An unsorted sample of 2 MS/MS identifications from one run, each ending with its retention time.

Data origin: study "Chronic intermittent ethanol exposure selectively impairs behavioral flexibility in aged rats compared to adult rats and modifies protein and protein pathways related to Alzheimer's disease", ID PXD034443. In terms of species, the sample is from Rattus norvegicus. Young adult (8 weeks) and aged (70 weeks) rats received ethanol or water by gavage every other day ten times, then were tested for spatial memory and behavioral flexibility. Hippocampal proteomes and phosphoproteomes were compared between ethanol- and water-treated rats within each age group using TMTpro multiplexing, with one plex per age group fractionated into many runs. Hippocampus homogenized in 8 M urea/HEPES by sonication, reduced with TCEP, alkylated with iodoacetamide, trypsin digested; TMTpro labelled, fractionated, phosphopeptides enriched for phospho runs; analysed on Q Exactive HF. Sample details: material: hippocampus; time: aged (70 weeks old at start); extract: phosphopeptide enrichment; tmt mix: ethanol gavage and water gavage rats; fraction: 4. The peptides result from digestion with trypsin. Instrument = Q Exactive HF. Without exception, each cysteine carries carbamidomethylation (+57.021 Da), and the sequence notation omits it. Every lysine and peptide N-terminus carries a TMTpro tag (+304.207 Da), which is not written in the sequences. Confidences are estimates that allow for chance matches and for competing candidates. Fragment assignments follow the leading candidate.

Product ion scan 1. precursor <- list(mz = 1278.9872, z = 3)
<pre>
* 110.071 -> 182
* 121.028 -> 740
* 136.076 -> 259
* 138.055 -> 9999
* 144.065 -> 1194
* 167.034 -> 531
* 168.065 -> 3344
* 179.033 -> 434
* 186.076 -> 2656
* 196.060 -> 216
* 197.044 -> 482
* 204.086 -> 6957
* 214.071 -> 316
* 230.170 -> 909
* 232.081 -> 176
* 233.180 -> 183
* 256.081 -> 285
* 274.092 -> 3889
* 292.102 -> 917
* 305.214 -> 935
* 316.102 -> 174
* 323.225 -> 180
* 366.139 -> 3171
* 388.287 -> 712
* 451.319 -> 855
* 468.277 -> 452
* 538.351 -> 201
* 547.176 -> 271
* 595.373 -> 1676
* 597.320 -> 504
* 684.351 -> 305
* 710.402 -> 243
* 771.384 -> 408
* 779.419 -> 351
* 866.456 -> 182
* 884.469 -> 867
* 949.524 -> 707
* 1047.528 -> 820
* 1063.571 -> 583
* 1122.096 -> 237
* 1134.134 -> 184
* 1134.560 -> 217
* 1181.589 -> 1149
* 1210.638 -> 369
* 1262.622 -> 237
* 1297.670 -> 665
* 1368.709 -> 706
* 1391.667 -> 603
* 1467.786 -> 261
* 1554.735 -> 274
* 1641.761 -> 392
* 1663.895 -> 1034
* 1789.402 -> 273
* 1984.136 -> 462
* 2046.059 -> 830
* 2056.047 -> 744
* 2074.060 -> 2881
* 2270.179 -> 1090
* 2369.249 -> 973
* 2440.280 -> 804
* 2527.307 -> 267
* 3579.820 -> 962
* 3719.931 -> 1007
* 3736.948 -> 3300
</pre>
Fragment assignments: y1 +K (451.319), y2 +S (538.351), y3 +G (595.373), y4 +D (710.402), b1 +Y (468.277), b2 +E (597.320), b3 +S (684.351), b4 +S (771.384), b5 +L (884.469), b6 +Y (1047.528), b7 +S (1134.560), b8 +Q (1262.622), b9 +E (1391.667), b10 +Y (1554.735), b11 +S (1641.761), b12 +K (2074.060), b14 +PV (2270.179), b15 +V (2369.249), b16 +A (2440.280), b17 +S (2527.307), y5-H3PO4 (779.419), y7-H3PO4 (949.524), y8-H3PO4 (1063.571), y9-H3PO4 (1210.638), y10-H3PO4 (1297.670), y11-H3PO4 (1368.709), y12-H3PO4 (1467.786), y14-H3PO4 (1663.895), b5-H2O (866.456), b12-H2O (2056.047), a12 (2046.059), Y immonium (136.076), cleaved tag (305.214)
Interpretation: YESSLYSQEYSKPVVASFNGLS[+79.9663]DGSK
Est. probability: 99%
Elution time: 103.2 minutes

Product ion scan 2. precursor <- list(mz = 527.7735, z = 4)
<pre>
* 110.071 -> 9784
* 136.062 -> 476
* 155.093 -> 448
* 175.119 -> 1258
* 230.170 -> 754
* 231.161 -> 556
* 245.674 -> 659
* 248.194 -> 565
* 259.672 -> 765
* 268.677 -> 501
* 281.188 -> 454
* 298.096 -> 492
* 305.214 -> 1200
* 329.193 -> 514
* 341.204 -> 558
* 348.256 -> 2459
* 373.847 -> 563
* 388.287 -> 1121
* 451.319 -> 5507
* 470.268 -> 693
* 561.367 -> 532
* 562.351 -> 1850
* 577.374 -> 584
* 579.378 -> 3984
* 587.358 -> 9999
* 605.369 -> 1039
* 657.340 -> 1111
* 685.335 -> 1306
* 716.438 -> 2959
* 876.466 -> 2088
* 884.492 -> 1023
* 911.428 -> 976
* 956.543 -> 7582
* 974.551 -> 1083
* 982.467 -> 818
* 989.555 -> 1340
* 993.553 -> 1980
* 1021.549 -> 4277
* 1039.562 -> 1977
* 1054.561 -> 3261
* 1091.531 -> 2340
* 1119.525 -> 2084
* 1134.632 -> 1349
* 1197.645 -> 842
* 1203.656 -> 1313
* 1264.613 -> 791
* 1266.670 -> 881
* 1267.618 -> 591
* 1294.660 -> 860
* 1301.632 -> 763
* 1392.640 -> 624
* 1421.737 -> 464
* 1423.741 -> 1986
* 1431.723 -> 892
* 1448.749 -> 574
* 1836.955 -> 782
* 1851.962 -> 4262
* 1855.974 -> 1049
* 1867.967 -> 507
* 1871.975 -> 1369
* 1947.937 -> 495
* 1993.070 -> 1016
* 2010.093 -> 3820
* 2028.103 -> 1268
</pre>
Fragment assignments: y1 +K (451.319), y2 +Q (579.378), y3 +H (716.438), y4 +C (876.466), y5 +L (989.555), y7 +AH (1197.645), y9 +PE (1423.741), b1++ +R (231.161), b2++ +G (259.672), b3 +S[+79.9663] (685.335), b5 +PE (911.428), b6 +A (982.467), b7 +H (1119.525), b7+++ (373.847), b9 +LC (1392.640), y2-H2O (561.367), y2-NH3 (562.351), b3-H3PO4 (587.358), b6-H3PO4 (884.492), b7-H3PO4 (1021.549), b8-H3PO4 (1134.632), b9-H3PO4 (1294.660), b10-H3PO4 (1431.723), a3 (657.340), a7 (1091.531), internal CH (298.096), H immonium (110.071), cleaved tag (305.214)
Interpretation: RGS[+79.9663]PEAHLCHQK
Est. probability: 99%
Elution time: 31.6 minutes